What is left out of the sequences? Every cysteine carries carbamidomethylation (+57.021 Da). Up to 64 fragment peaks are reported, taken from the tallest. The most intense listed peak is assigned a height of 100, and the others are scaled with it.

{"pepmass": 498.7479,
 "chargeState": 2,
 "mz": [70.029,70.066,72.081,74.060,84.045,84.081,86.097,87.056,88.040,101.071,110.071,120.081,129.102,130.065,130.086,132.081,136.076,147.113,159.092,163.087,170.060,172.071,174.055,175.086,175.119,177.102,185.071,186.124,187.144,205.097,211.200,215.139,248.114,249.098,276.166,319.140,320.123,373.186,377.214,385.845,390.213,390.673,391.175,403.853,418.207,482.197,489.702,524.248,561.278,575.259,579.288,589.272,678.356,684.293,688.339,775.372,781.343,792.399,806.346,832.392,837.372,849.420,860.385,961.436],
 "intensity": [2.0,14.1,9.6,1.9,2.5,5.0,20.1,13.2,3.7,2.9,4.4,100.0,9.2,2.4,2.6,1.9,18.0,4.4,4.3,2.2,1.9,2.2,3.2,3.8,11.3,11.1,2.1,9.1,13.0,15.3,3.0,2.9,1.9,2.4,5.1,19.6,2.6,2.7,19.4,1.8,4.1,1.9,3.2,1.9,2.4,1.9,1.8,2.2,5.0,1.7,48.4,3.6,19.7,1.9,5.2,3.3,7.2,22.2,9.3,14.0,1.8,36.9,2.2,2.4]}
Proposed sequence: FGNVW(+15.99)TTR [fairly confident]
Modified residues: oxidation on W5; Chemical formula: C45H65N13O13; Error: -1.2 ppm; Explained intensity: 66%; Bond coverage: 7 of 7; Source protein: Copper resistance protein CopC/CopD (NVIE_014310, A0A060HR63); Position in protein: 242-249; Protein's organism: Nitrososphaera viennensis; Order not shown by the fragments: none
Fragment matches:
175.119: y1+
276.166: y2+
377.214: y3+
579.288: y4+
678.356: y5+
792.399: y6+
849.420: y7+
205.097: b2+
319.140: b3+
418.207: b4+
561.278: y4-H2O+
775.372: y6-NH3+
832.392: y7-NH3+
177.102: a2+
390.213: a4+
172.071: internal GN
72.081: imm V
74.060: imm T
87.056: imm N
120.081: imm F
159.092: imm W

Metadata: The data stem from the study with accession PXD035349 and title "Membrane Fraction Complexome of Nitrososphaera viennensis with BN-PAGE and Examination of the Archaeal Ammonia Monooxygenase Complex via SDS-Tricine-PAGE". Sample from Nitrososphaera viennensis EN76. Membrane fractions were isolated by ultracentrifugation, solubilised with DDM and separated by 3-12% BN-PAGE or 15% SDS-Tricine-PAGE. Gel bands were reduced, alkylated and digested with trypsin, chymotrypsin or GluC, then desalted on C18 StageTips. Analysis by nanoLC-MS/MS on a Q Exactive HF-X with HCD. Experimental condition: strain: EN76; material: membrane fraction; medium: freshwater medium with ammonium chloride and pyruvate; setting: continuous bioreactor culture; extract: n-dodecyl-beta-D-maltoside solubilised membrane proteins, gel bands. Protease used: trypsin. Note that fragments of known charge are reported as if singly charged.